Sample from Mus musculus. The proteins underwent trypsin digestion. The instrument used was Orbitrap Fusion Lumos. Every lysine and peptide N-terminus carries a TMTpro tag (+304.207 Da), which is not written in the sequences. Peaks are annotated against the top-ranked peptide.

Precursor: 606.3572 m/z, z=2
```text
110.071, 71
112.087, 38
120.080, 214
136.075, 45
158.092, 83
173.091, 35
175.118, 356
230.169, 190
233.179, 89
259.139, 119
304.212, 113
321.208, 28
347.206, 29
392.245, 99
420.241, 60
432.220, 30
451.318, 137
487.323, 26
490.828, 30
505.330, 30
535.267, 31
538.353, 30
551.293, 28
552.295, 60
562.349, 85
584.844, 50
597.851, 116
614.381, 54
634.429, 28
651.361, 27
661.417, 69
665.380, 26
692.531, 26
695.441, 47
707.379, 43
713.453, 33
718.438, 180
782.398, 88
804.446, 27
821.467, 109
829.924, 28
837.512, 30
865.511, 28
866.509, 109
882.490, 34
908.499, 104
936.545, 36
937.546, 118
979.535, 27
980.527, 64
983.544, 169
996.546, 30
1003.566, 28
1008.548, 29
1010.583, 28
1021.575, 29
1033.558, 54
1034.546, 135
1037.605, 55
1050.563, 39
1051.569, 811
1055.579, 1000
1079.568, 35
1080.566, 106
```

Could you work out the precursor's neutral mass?
1210.700 Da [(m/z − 1.00728) × 2].

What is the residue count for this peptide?
It has 9 residues.

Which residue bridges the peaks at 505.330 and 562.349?
With a residue mass of 57.021, glycine (G) matches the gap of 57.019.

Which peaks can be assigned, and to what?
R-NH3 immonium (112.087); F immonium (120.080); y1-NH3 (158.092); y1 (175.118); y2-NH3 (259.139); y3 (347.206); b1 (392.245); b2-H2O (487.323); b2 (505.330); y5 (551.293); b3 (562.349); b4 (661.417); y7 (707.379); b5 (718.438); a6 (837.512); b6 (865.511); b7 (936.545)

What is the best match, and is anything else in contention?
#1 SLGVGFATR	0.99

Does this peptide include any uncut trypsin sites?
Count: 0.